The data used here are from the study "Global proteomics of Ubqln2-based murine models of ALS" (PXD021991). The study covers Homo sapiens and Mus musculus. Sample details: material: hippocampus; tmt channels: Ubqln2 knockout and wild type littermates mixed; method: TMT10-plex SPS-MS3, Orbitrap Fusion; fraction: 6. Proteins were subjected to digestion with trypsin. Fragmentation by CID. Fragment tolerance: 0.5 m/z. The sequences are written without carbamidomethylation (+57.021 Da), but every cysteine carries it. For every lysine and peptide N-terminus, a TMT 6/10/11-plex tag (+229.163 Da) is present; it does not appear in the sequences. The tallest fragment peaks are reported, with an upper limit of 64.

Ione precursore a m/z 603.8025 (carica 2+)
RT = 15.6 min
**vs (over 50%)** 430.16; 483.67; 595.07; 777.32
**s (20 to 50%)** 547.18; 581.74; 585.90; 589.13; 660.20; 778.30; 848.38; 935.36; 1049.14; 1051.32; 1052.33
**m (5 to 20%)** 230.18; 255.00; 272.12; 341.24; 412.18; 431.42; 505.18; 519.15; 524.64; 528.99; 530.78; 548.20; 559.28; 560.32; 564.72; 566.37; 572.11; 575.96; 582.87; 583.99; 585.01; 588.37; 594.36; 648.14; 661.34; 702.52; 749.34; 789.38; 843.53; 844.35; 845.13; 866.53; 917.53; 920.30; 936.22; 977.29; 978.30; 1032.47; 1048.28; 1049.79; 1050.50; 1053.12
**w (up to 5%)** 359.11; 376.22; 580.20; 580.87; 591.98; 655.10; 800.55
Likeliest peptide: GMETEASPR (0.99)
Monoisotopic mass: 1205.5913 Da | Precursor mass error: -0.7 ppm | Matched intensity: 49% | Bond coverage: 8 of 8 | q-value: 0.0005 | Protein match: Rho guanine nucleotide exchange factor TIAM1 (Tiam1, Q60610) | Residues: 213-221 | Organism: Mus musculus | Order taken from the database: none
Peak assignments:
255.00,y2-NH3
272.12,y2
341.24,y3-H2O
359.11,y3
412.18,y4-H2O
430.16,y4
519.15,a3
547.18,b3
548.20,b3 iso1
559.28,y5
595.07,parent-H2O^2
648.14,b4
660.20,y6
661.34,y6 iso1
749.34,a5
777.32,b5
778.30,b5 iso1
789.38,y7
848.38,b6
920.30,y8
935.36,b7
936.22,b7 iso1
1032.47,b8